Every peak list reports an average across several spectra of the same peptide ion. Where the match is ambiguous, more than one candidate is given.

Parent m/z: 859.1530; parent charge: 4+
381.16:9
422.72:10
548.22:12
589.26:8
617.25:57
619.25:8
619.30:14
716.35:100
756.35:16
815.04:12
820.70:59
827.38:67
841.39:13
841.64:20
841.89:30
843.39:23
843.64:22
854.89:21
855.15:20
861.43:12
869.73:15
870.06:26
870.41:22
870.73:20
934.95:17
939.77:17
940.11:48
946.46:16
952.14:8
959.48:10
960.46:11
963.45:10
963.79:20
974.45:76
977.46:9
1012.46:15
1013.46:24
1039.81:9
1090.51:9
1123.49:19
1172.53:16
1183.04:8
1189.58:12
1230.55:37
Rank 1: APTEM[Oxidation]APLFPGC[Carbamidomethyl]DYEHWLIVMDKPGGEGATK (0.90)
Formula: C153H229N37O47S3 | Monoisotopic mass: 3432.5829 Da | Explained intensity: 81% | Bonds covered: 12 of 30 | Order not fixed by the main ion series: P2-E4, P7-L8, P10-I19, G25-K31
Annotation:
y8 716.35
b9 974.45
b8 827.38
y22^3 820.70
b6 617.25
y25^3+i 940.11
y22^2 1230.55
y30^4+2i 841.89
y23^3+i 870.06
y23^3+2i 870.41
prec-NH3^4 854.89
y23^3+3i 870.73
y26^3+i 963.79
y30^4+i 841.64
prec-NH3^4+i 855.15
y25^3 939.77
a9 946.46
b20^2 1172.53
y23^3 869.73
y27^3 1012.46
y7 619.30
y30^4 841.39
y12 1189.58
y16-NH3^2 861.43
y10+i 960.46
y10 959.48
y9^2 422.72
y26^3 963.45
y11 1090.51
a6 589.26

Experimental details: Biological source: Zea mays. Peptides were fragmented with CID.